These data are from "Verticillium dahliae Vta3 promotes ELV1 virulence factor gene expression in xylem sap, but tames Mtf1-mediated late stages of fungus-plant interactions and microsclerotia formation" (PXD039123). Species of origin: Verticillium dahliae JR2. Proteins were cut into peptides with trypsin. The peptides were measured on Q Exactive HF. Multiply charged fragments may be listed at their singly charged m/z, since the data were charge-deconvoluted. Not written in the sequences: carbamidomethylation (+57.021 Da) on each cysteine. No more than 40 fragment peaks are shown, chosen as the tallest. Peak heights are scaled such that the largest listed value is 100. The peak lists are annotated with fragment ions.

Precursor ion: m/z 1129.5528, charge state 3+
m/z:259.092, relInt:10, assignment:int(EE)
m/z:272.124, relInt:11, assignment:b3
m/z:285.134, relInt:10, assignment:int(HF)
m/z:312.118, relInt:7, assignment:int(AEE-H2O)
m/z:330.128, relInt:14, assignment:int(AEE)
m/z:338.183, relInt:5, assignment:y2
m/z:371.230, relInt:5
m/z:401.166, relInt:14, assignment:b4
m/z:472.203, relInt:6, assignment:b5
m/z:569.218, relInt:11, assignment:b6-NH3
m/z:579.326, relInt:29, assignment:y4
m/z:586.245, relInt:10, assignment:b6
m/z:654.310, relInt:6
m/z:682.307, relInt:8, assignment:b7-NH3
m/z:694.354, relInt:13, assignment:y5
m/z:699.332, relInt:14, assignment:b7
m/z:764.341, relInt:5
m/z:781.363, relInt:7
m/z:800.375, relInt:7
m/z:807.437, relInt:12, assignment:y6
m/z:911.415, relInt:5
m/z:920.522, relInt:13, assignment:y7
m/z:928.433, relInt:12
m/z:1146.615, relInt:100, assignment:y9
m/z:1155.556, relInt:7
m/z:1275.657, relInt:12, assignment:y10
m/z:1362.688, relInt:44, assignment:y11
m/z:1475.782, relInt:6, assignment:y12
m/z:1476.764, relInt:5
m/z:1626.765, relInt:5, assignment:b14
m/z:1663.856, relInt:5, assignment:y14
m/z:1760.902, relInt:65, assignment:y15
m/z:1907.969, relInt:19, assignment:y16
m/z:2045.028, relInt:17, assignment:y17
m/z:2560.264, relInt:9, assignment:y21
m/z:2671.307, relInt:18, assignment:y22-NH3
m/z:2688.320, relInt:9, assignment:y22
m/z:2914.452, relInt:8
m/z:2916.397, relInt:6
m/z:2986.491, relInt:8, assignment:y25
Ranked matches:
- AAEEANIQCELLHFPSTISEPELLDQIYR 99%
Theoretical neutral mass: 3385.6500 Da; Precursor error: -4.0 ppm; Intensity explained: 87%; Cleavages seen: 19 of 28; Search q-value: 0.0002; Order taken from the database: A1-E3, C9-L12, S16-T17, P21-E22, Q26-I27, Y28-R29